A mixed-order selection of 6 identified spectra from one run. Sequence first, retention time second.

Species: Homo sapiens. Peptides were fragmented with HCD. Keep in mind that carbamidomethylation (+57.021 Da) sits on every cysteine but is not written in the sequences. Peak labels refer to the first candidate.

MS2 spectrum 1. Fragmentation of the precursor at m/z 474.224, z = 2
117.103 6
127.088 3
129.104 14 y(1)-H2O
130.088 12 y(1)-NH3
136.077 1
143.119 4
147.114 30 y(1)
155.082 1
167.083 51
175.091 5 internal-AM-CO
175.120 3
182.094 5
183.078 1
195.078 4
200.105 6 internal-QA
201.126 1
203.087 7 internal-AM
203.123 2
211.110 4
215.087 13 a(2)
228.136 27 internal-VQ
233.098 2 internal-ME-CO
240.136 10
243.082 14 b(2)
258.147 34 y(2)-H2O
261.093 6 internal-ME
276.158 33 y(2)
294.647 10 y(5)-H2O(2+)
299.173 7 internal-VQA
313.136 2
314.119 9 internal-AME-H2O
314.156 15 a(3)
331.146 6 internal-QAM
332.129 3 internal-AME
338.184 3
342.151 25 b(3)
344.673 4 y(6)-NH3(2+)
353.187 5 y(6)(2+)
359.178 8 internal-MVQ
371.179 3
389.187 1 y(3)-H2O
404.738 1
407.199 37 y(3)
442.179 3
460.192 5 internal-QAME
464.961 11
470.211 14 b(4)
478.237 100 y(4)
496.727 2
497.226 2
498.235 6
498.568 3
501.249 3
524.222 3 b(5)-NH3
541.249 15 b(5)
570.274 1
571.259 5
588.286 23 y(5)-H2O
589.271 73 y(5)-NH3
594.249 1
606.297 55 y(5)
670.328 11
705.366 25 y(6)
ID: (pyro)-QMVQAMEK - secure
Eluted at 38.9 min

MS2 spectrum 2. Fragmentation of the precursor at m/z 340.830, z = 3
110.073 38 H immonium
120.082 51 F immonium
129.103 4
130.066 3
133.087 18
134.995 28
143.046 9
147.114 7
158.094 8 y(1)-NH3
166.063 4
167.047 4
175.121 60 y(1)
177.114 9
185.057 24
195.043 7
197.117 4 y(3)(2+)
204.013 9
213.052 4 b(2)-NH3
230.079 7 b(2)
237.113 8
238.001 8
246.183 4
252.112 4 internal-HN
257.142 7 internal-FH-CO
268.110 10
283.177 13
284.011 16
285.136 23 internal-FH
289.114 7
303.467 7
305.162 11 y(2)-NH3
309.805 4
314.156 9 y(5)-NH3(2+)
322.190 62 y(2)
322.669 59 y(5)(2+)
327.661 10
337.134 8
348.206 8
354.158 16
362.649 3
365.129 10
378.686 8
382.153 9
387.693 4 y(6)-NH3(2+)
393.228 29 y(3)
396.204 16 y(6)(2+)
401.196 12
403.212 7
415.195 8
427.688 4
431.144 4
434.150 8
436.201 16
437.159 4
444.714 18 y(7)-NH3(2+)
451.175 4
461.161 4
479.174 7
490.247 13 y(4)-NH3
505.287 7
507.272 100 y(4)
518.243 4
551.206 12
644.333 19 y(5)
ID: DNFHNAFR - secure
Eluted at 33.4 min

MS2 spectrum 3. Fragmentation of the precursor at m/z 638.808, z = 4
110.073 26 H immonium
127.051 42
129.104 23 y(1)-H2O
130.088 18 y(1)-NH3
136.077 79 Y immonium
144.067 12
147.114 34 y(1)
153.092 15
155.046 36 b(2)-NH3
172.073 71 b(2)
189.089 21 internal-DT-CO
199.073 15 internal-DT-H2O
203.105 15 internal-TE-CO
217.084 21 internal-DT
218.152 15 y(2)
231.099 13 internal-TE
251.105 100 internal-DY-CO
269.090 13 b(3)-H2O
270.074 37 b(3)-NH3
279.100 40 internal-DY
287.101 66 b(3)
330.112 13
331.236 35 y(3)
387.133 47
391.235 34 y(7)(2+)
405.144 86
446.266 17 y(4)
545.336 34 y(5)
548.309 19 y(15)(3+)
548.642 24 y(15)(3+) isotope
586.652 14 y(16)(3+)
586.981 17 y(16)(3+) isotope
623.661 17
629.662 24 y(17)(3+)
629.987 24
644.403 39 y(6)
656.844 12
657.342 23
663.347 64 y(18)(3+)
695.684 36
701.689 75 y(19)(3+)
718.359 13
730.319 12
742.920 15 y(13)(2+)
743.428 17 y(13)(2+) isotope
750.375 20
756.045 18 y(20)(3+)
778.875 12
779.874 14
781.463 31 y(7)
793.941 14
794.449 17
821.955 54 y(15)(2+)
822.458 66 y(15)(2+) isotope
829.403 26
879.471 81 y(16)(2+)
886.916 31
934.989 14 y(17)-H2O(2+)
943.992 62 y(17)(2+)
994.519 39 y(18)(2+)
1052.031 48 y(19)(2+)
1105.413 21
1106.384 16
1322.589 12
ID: GNDYDTEDGTGVRDYIHVVDLAK - secure
Eluted at 50.8 min

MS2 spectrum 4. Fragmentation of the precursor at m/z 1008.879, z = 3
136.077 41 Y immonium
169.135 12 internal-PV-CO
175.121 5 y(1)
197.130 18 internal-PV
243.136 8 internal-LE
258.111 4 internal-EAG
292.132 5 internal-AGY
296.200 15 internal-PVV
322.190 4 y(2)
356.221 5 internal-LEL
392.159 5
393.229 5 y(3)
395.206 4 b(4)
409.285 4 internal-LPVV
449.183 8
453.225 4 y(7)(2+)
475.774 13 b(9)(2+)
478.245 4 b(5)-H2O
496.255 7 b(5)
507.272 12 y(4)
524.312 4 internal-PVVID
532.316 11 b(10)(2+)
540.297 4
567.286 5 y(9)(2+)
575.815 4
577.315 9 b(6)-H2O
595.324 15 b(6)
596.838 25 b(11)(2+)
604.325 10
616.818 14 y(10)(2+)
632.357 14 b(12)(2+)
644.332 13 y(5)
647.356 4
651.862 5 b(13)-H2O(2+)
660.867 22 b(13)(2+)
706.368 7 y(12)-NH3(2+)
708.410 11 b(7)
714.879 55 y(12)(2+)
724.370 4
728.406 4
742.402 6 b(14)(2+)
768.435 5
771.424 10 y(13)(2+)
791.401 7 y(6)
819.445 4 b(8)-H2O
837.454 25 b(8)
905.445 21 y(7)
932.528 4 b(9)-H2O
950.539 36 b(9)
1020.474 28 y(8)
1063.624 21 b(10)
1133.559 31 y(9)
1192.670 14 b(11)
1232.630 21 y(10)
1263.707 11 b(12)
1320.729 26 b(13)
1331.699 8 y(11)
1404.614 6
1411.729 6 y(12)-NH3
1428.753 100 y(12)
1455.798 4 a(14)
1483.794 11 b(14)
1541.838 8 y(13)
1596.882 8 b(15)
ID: IGSHTVLELLEAGYLPVVIDNFHNAFR - secure
Eluted at 65.7 min

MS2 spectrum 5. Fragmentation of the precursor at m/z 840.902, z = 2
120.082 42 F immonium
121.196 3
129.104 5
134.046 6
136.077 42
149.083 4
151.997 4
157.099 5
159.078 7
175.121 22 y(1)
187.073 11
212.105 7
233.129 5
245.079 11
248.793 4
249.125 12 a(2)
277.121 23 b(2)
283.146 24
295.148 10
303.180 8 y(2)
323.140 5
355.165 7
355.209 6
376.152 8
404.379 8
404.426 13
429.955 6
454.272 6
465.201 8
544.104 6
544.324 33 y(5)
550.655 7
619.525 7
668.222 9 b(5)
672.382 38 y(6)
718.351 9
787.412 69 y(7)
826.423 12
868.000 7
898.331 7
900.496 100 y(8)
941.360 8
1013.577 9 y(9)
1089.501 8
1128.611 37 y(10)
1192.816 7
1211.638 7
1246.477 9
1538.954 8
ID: FEEM(ox)DILDQGALQR - secure
Eluted at 48.4 min

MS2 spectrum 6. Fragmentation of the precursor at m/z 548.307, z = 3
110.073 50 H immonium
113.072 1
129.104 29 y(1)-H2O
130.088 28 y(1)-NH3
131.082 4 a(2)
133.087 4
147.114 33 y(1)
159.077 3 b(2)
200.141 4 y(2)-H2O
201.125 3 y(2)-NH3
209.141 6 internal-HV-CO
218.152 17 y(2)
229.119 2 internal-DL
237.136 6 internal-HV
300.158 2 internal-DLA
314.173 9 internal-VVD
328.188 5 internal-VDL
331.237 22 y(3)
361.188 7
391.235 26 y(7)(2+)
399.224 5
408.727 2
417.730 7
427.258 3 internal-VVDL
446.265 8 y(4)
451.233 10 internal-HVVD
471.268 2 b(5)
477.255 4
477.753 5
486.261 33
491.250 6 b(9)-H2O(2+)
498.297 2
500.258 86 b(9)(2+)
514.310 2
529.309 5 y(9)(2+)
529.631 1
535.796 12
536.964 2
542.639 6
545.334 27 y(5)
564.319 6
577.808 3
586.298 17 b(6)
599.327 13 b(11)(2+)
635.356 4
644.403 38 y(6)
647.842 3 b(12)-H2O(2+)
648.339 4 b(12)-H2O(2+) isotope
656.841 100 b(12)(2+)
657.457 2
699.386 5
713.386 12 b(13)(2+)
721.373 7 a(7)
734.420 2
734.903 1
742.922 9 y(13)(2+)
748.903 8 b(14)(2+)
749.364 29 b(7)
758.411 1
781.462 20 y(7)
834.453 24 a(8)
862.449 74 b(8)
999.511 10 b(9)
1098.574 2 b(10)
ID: GTGVRDYIHVVDLAK - secure
Eluted at 46.7 min